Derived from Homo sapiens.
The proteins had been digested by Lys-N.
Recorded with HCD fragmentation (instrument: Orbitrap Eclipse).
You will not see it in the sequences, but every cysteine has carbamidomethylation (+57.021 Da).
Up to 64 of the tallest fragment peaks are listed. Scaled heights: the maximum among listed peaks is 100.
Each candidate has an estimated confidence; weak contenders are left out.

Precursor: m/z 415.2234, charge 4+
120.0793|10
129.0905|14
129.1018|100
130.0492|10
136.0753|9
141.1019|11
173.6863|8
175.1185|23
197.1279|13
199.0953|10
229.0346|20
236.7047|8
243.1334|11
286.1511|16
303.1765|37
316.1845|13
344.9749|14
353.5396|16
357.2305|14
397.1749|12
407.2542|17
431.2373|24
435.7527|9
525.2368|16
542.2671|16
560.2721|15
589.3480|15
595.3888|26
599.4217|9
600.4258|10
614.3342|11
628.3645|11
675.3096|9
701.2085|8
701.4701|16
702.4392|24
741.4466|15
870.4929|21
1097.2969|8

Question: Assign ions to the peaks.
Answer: 175.12 = y1 +R; 303.18 = y2 +Q; 431.24 = y3 +Q; 560.27 = y4 +E; 675.31 = y5 +D; 129.10 = b2++ +KK; 628.36 = b5 +LEE; 741.45 = b6 +L; 870.49 = b7 +E; 435.75 = b7++; 614.33 = b10++ +LDE; 286.15 = y2-NH3; 542.27 = y4-H2O; 243.13 = LE internal

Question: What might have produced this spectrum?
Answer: KKLEELELDEQQR
Estimated probability: 0.99
Other possibilities: none

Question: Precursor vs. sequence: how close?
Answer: m/z (calc) = 415.2243; error = -2.3 ppm.

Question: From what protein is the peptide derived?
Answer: Dual specificity mitogen-activated protein kinase kinase 1 (MAP2K1, Q02750), residues 35 to 47.

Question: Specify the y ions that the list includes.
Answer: y1, y2, y3, y4 and y5.

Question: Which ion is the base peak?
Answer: That peak, m/z 129.1018, is b2++: the first 2 residues (KK), charge 2+.